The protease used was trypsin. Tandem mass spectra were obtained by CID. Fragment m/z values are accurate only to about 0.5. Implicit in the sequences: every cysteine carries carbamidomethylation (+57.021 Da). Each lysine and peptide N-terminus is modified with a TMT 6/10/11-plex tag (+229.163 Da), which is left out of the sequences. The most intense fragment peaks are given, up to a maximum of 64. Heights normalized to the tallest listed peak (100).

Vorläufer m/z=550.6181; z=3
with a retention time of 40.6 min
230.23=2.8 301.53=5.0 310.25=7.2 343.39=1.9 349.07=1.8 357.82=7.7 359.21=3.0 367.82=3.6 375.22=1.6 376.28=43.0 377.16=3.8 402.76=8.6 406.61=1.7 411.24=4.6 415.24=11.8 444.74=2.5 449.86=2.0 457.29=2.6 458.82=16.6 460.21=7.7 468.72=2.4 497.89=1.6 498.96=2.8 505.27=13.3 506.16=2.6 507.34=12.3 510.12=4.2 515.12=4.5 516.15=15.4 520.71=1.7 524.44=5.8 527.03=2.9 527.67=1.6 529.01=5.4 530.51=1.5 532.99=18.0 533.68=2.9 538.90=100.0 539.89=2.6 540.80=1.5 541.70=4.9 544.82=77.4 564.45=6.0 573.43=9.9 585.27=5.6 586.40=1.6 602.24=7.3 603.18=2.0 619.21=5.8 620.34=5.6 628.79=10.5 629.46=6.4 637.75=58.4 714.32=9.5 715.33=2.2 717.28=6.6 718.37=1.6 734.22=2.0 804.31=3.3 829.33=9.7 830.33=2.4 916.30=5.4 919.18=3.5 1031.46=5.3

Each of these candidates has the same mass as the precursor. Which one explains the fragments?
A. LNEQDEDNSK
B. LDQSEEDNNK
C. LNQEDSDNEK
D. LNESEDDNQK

C
Count the b and y ions that match: 9 for A, 4 for B, 16 for C and 5 for D.

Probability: 99%
Assigned peaks: 359.21 = y1-NH3, 376.28 = y1, 377.16 = y1 M+1, 411.24 = y5^2, 415.24 = b5^2, 457.29 = b2, 458.82 = b6^2, 468.72 = y6^2, 505.27 = y2, 506.16 = y2 M+1, 507.34 = b7-H2O^2, 516.15 = b7^2, 532.99 = y7^2, 544.82 = precursor-H2O^3, 573.43 = b8^2, 585.27 = b3, 586.40 = b3 M+1, 602.24 = y3-NH3, 603.18 = y3-NH3 M+1, 619.21 = y3, 628.79 = b9-H2O^2, 637.75 = b9^2, 714.32 = b4, 715.33 = b4 M+1, 717.28 = y4-NH3, 718.37 = y4-NH3 M+1, 734.22 = y4, 804.31 = y5-NH3, 829.33 = b5, 830.33 = b5 M+1, 916.30 = b6, 1031.46 = b7